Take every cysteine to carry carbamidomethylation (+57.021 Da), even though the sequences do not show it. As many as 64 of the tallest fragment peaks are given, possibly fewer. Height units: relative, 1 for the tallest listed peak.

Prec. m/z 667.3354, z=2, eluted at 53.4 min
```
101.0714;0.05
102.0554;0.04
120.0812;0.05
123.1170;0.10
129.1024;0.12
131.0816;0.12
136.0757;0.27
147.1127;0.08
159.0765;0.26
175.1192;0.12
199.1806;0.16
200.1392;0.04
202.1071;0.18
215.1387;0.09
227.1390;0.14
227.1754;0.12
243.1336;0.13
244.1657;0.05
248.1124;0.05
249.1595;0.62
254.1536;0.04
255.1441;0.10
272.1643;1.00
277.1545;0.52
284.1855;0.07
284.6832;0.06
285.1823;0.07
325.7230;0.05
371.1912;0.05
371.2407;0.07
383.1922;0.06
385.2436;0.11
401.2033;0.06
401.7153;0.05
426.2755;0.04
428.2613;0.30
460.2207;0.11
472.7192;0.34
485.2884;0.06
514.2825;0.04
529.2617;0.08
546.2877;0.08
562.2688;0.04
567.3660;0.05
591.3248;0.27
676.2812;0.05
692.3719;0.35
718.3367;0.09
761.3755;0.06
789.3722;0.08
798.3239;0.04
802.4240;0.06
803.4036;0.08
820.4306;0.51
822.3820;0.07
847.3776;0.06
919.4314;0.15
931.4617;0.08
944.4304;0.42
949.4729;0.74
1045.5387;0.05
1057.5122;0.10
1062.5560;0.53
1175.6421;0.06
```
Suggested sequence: YILPEGDGNLDK
Chance of being right: 99%
Runners-up: none in contention
Modified residues: none | Theoretical neutral mass: 1332.6561 Da | Mass error: +0.1 ppm | Protein match: Apyrase family protein (Esi_0055_0091, D7G4A7) | Position in protein: 179-190 | Protein's organism: Ectocarpus siliculosus | Precursor neutral mass: 1332.656 Da
Interpreted peaks: imm(E) at 102.06, y_1-H2O at 129.10, imm(Y) at 136.08, y_1 at 147.11, a_2 at 249.16, b_2 at 277.15, y_9 2+ at 472.72, y_10 2+ at 529.26, y_5 at 546.29, y_7 at 718.34, y_8 at 847.38, y_9 at 944.43, y_10 at 1057.51
Likely also present: SAILEQTYGVPR [z=2] - b_2 at 159.08, y_1 at 175.12, y_3 at 371.24, b_4 at 385.24, y_4 at 428.26, y_5 at 591.32, y_6 at 692.37, y_7 at 820.43, y_8 at 949.47, y_9 at 1062.56, y_10 at 1175.64

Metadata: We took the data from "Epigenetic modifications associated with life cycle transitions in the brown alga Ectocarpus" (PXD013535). Sample: Ectocarpus siliculosus. Recorded for this sample: strain: Ec32; material: histones from isolated nuclei; extract: acid-extracted histones, SDS-PAGE gel band, protease digest. Protease for the digest: trypsin. For these measurements the instrument was Q Exactive HF-X and fragmentation was done by HCD.